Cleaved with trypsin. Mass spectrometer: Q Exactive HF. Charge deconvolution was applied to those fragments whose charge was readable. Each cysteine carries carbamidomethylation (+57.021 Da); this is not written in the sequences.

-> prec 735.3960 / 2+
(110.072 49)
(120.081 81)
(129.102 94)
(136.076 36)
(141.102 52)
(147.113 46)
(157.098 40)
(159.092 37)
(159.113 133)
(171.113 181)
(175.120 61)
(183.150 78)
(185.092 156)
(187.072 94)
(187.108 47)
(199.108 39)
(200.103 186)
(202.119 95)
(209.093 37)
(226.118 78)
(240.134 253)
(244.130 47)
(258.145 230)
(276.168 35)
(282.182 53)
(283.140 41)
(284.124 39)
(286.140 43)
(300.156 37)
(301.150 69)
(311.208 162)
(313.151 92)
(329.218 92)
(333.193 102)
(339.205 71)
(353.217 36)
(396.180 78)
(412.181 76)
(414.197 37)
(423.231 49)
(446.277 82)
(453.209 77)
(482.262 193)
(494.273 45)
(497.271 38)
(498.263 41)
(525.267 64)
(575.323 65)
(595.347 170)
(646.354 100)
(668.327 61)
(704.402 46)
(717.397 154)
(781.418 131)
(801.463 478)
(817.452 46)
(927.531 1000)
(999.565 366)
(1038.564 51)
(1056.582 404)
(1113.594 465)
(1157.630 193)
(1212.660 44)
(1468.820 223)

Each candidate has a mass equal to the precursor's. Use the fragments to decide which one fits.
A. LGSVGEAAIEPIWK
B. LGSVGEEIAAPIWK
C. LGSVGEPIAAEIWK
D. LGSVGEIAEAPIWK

Answer: C (LGSVGEPIAAEIWK). Per candidate, the matched b and y ions number 9 for A, 9 for B, 12 for C and 9 for D.

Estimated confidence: 90%
Peak annotations:
ion	m/z
y1-H2O	129.102
y1	147.113
int. VG	157.098
imm(W)	159.092
int. SV-CO	159.113
b2	171.113
int. GE	187.072
int. SV	187.108
int. GSV-H2O	226.118
b3-H2O	240.134
int. GSV	244.130
b3	258.145
int. PIA	282.182
int. GEP	284.124
int. VGE	286.140
int. GSVG	301.150
y2	333.193
b4-H2O	339.205
int. PIAA	353.217
y3	446.277
int. PIAAE	482.262
b6-H2O	525.267
y4	575.323
int. PIAAEI	595.347
y5	646.354
y6	717.397
y8	927.531
y9-H2O	1038.564
y9	1056.582
y10	1113.594
y11	1212.660